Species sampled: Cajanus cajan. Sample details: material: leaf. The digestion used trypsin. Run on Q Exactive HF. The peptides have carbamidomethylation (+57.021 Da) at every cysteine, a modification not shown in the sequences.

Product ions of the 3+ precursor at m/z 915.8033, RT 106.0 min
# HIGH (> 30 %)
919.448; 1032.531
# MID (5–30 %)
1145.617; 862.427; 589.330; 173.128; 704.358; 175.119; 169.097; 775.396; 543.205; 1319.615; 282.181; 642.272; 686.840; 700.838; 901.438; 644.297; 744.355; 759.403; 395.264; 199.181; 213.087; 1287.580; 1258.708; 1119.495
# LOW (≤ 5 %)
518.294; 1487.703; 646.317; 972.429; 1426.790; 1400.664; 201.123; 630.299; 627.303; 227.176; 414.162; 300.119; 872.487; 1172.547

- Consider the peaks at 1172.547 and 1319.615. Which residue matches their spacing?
  The two peaks differ by 147.068; this matches phenylalanine (F), residue mass 147.068.

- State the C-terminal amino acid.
  Arginine [R].

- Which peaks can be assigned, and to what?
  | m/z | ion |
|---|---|
| 169.097 | int(PA) |
| 173.128 | a2+ |
| 175.119 | y1+ |
| 199.181 | int(IL-CO) |
| 201.123 | b2+ |
| 213.087 | int(PD) |
| 227.176 | int(IL) |
| 282.181 | int(PAI) |
| 300.119 | int(PDS) |
| 395.264 | int(PAIL) |
| 414.162 | int(PDSN) |
| 518.294 | y4+ |
| 543.205 | int(PDSNE) |
| 589.330 | y5+ |
| 642.272 | int(PDSNEV) |
| 704.358 | y6+ |
| 744.355 | b14++ |
| 775.396 | y7+ |
| 862.427 | y8+ |
| 901.438 | y9-H2O+ |
| 919.448 | y9+ |
| 1032.531 | y10+ |
| 1145.617 | y11+ |
| 1172.547 | b11+ |
| 1258.708 | y12+ |
| 1319.615 | b12+ |
| 1426.790 | y14+ |
| 1487.703 | b14+ |

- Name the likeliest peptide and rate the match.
  SLPDSNEVSKDFPAILIGSADATLER - 99%